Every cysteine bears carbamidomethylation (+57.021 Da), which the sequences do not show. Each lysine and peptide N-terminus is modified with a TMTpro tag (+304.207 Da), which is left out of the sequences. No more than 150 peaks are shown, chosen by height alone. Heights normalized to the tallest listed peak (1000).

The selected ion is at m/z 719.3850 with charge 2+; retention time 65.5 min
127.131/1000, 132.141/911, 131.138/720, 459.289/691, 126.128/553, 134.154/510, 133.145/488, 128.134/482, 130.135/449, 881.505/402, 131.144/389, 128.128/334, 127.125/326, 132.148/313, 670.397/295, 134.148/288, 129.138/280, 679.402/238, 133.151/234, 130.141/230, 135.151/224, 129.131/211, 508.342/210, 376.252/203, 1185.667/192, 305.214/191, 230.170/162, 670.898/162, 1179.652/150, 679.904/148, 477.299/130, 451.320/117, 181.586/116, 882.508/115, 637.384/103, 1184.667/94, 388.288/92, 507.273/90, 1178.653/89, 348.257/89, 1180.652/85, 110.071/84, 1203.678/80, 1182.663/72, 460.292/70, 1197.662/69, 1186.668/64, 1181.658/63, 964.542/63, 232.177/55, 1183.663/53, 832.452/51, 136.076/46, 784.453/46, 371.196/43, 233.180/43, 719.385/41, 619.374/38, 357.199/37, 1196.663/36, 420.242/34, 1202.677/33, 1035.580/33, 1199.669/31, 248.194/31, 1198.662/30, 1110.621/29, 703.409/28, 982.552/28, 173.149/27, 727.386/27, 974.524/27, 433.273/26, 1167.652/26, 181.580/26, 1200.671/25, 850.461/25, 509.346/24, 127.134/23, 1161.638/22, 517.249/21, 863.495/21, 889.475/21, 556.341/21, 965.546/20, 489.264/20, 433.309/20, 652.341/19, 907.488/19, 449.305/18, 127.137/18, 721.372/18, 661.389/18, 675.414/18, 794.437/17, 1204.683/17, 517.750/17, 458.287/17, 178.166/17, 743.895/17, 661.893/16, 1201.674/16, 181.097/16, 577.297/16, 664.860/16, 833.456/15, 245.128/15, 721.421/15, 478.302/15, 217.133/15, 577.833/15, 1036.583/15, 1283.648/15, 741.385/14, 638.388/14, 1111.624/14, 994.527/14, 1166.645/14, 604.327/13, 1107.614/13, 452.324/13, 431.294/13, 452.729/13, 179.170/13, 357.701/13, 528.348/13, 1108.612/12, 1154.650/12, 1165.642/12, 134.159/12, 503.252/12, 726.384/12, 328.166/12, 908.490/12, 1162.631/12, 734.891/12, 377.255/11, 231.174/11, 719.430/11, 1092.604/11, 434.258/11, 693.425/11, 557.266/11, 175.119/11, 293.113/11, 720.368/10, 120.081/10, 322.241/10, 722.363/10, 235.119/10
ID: AT[Phospho]PFEGK
Estimated probability: 99%
Other contenders: n/a
Molecular formula: C50[13C]14H103N10[15N]4O20P | Calculated mass: 1436.7562 Da | Share of listed intensity explained: 76% | Backbone bonds with an ion: 6 of 6 | From protein: Uncharacterized protein (PF3D7_1014900, Q8IJP6) | Location: 1511-1517 | Neutral mass: 1436.755 Da
Peak assignments: 451.32 (y1), 508.34 (y2), 637.38 (y3), 784.45 (y4), 881.51 (y5), 376.25 (b1), 557.27 (b2), 433.31 (y1-H2O), 619.37 (y3-H2O), 863.50 (y5-H2O), 964.54 (y6-H3PO4), 459.29 (b2-H3PO4), 556.34 (b3-H3PO4), 703.41 (b4-H3PO4), 832.45 (b5-H3PO4), 889.48 (b6-H3PO4), 348.26 (a1), 670.40 (precursor-H3PO4++), 719.39 (precursor++), 217.13 (int. PF-CO), 245.13 (int. PF), 120.08 (imm F), 305.21 (intact tag), 126.13 (reporter), 127.13 (reporter), 127.13 (reporter), 127.13 (reporter), 127.14 (reporter), 128.13 (reporter), 128.13 (reporter), 129.13 (reporter), 129.14 (reporter), 130.14 (reporter), 130.14 (reporter), 131.14 (reporter), 131.14 (reporter), 132.14 (reporter), 132.15 (reporter), 133.15 (reporter), 133.15 (reporter), 134.15 (reporter), 134.15 (reporter), 134.16 (reporter), 135.15 (reporter), 377.26 (b1 M+1), 452.32 (y1 M+1), 460.29 (b2-H3PO4 M+1), 509.35 (y2 M+1), 638.39 (y3 M+1), 670.90 (precursor-H3PO4++ M+1), 833.46 (b5-H3PO4 M+1), 882.51 (y5 M+1), 965.55 (y6-H3PO4 M+1)

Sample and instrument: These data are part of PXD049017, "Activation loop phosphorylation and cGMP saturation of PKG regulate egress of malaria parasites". Biological source: Plasmodium falciparum 3D7. Conditions of this sample: strain: 3D7; material: schizonts; treatment: compound 2 for 2 h then washout for 15 min; extract: phosphopeptides (SMOAC TiO2 and Fe-NTA), high pH reversed-phase fraction; tmt mix: PKG-GFP control, pkg T695A and pkg T695E lines (rapamycin treated), 3 biological x 2 technical replicates; fraction: 4. Digestion of the proteins employed trypsin. MS2 spectra: HCD, acquired on Orbitrap Eclipse.